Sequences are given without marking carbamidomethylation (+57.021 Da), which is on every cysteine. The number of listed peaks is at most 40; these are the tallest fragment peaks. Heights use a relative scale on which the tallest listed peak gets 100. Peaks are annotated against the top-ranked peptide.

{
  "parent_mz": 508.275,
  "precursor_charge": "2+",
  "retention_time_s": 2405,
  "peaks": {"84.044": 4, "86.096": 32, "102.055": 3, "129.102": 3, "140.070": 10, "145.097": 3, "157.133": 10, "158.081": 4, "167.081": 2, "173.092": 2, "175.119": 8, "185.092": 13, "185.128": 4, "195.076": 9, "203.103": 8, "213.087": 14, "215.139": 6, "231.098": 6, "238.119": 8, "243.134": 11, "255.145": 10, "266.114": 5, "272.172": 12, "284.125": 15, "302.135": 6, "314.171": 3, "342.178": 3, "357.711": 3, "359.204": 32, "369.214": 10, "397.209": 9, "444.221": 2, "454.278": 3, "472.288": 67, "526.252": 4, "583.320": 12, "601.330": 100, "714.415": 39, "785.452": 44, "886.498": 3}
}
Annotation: 175.119 (y1+ +R) | 272.172 (y2+ +P) | 359.204 (y3+ +S) | 472.288 (y4+ +L) | 601.330 (y5+ +E) | 714.415 (y6+ +L) | 357.711 (y6++) | 785.452 (y7+ +A) | 886.498 (y8+ +T) | 231.098 (b2+ +ET) | 302.135 (b3+ +A) | 255.145 (y2-NH3+) | 342.178 (y3-NH3+) | 454.278 (y4-H2O+) | 583.320 (y5-H2O+) | 213.087 (b2-H2O+) | 284.125 (b3-H2O+) | 397.209 (b4-H2O+) | 526.252 (b5-H2O+) | 102.055 (a1+) | 203.103 (a2+) | 145.097 (int. TA-CO) | 157.133 (int. AL-CO) | 167.081 (int. SP-H2O) | 173.092 (int. TA) | 185.092 (int. SP) | 185.128 (int. AL) | 215.139 (int. LE-CO) | 243.134 (int. LE) | 314.171 (int. ALE) | 84.044 (Imm-E-H2O) | 86.096 (Imm-L/I)
Match: ETALELSPR (firm)
PTMs: none
Calculated monoisotopic mass: 1014.5346 Da
Share of listed intensity explained: 90%
Species: Pisum sativum
Neutral mass: 1014.535 Da
Stretches of unproven order: none

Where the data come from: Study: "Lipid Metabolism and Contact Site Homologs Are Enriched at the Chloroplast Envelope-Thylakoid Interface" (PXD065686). The sample comes from Lathyrus oleraceus. Conditions of this sample: material: chloroplast membrane fraction; extract: sucrose gradient membrane fraction, in-gel tryptic digest. Proteins were cut into peptides with trypsin. The peptides were measured on Orbitrap Eclipse.